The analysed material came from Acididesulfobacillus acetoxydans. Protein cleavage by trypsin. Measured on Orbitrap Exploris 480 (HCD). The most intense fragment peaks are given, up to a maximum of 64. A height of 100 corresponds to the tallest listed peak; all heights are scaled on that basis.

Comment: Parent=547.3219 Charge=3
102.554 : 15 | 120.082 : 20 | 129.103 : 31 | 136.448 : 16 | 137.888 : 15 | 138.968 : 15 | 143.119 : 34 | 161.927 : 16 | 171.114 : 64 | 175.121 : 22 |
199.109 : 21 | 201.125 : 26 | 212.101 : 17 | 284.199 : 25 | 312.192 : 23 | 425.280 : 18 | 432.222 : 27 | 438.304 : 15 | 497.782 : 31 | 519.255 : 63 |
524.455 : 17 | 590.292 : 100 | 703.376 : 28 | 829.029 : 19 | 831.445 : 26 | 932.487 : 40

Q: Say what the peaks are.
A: 590.292 y6, 171.114 b2, 519.255 y5, 932.487 y9, 143.119 a2, 703.376 y7, 432.222 y4, 284.199 b3, 312.192 internal IPT, 175.121 y1, 199.109 internal PT, 425.280 internal IPTI

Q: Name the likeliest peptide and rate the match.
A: AVIPTIITQIASGAER, 99%

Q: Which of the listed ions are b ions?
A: b2 and b3.

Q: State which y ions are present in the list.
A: y1, y4, y5, y6, y7 and y9.

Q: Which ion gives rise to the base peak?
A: m/z 590.292 corresponds to y6, i.e. the last 6 residues (ASGAER), charge 1+.

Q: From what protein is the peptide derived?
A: NAD dependent epimerase/dehydratase, LLPSF_EDH_00030 family (DEACI_2051, A0A8S0Y0I8), residues 238 to 253.